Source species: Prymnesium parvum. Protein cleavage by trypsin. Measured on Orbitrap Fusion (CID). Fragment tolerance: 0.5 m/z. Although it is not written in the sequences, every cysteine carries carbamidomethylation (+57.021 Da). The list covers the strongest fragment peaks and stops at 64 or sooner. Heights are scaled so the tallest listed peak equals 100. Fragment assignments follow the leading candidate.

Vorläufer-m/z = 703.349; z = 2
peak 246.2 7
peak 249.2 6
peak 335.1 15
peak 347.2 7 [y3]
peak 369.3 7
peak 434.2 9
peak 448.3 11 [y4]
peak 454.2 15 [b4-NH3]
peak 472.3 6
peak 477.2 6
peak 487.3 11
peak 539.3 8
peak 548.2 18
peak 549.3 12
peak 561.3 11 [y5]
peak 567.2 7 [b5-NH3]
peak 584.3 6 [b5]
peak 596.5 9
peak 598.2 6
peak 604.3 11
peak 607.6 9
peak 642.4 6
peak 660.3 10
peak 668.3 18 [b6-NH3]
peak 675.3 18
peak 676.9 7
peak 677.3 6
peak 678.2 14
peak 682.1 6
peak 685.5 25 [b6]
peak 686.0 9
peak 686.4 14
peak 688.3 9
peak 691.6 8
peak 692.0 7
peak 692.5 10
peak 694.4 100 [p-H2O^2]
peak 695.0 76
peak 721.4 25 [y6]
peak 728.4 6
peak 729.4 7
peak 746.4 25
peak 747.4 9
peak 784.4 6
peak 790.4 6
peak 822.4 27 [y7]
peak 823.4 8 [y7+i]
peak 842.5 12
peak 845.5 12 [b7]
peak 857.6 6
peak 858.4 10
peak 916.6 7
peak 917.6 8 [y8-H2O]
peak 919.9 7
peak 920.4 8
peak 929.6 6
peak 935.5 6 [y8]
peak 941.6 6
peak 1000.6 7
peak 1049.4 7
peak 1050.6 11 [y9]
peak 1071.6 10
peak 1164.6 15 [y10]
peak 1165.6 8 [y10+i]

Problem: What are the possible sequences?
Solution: QLNDLTCLTAEK
Posterior probability: 99%

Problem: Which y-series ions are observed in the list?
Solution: y3, y4, y5, y6, y7, y8, y9 and y10.

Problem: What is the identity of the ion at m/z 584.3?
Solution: Ion: b5. m/z: 584.3. Corresponds to the first 5 residues (QLNDL), charge 1+.